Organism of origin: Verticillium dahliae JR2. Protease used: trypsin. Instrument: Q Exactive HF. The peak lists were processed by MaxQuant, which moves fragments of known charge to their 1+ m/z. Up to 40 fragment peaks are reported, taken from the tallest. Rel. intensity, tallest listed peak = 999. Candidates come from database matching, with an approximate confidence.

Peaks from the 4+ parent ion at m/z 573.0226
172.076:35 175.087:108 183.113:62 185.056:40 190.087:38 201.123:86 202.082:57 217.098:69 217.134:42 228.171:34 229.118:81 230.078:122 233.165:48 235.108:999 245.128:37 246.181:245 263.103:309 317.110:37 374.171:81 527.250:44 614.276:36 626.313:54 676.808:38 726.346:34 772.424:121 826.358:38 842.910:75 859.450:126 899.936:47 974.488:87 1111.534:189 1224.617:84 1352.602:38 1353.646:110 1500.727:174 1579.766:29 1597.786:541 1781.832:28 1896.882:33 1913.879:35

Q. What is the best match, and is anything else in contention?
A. DFLDNSPFELHDSPGKEDVK
Certainty: 0.99
Runners-up: none close

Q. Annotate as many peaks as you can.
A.
| m/z | ion |
|---|---|
| 201.123 | int. LD-28 |
| 202.082 | int. NS |
| 217.134 | int. PF-28 |
| 228.171 | y2-18 |
| 229.118 | int. LD |
| 230.078 | int. DN |
| 235.108 | a2 |
| 245.128 | int. PF |
| 246.181 | y2 |
| 263.103 | b2 |
| 317.110 | int. DNS |
| 374.171 | int. PFE |
| 626.313 | int. PGKEDV |
| 772.424 | y7 |
| 842.910 | y15^2+ |
| 859.450 | y8 |
| 899.936 | y16^2+ |
| 974.488 | y9 |
| 1111.534 | y10 |
| 1224.617 | y11 |
| 1353.646 | y12 |
| 1500.727 | y13 |
| 1579.766 | y14-18 |
| 1597.786 | y14 |
| 1781.832 | b16-18 |
| 1896.882 | y17-17 |
| 1913.879 | y17 |

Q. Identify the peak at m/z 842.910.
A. The ion y15^2+ gives the peak at m/z 842.910; it corresponds to the last 15 residues (SPFELHDSPGKEDVK), charge 2+.

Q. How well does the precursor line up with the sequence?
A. The theoretical m/z is 573.0222, which gives an error of +0.7 ppm.

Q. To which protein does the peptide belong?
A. Mitochondrial acidic protein MAM33 (BJF96_g5772, A0A2J8C1J4), residues 90 to 109.